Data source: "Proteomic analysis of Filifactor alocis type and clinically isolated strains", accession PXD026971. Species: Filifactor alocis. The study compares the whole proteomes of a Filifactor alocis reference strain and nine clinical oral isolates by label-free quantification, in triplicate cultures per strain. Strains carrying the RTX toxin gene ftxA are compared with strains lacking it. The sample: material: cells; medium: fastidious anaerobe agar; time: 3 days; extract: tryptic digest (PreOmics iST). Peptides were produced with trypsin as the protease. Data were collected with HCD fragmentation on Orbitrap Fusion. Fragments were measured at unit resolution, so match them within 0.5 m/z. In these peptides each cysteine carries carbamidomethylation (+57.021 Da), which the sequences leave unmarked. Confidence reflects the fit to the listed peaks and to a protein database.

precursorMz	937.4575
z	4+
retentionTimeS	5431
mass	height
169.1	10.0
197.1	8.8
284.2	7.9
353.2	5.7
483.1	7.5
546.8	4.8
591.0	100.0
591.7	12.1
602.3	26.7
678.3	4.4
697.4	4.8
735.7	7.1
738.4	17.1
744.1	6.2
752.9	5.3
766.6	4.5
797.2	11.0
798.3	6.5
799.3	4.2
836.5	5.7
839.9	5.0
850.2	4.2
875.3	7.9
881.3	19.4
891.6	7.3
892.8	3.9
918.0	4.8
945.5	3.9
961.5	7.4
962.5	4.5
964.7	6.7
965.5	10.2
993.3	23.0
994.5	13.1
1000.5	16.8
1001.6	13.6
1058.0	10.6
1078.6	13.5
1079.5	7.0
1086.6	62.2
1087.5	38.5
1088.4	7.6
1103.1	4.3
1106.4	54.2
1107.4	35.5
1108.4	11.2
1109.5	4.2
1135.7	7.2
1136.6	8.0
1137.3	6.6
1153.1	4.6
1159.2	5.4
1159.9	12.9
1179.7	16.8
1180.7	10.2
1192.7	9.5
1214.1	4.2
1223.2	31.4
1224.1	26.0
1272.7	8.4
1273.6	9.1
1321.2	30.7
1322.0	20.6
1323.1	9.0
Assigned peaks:
m/z 961.5: y8
m/z 1000.5: y17^2+
m/z 1058.0: y18^2+ +D
m/z 1086.6: y19^2+ +G
m/z 1179.7: y21^2+ +SV
m/z 1223.2: y22^2+ +S
m/z 1272.7: y23^2+ +V
m/z 1321.2: y24^2+ +P
m/z 881.3: y24^3+
m/z 1192.7: y32^3+
m/z 993.3: b9
m/z 1106.4: b10 +I
m/z 602.3: b11^2+ +P
m/z 1214.1: y22-H2O^2+
m/z 1078.6: a10
m/z 962.5: y8 13C
m/z 994.5: b9 13C
m/z 1107.4: b10 13C
Ranking:
1) ATVTADRMFIPVSSVGDAFGLTRDYDYTYSQATK	near certain
PTMs: none | Formula: C166H252N42O55S | Calculated mass: 3745.7934 Da | Precursor mass error: +2.0 ppm | Intensity explained: 44% | Cleavages seen: 10 of 33 | Protein: Copper amine oxidase domain protein (HMPREF0389_01225, D6GSY8) | Position in protein: 667-700 | Organism: Filifactor alocis | Measured neutral mass: 3745.801 Da | Residues the ladder does not order: A1-T2, V3-F9, S14-V15, A18-D26, Y27-K34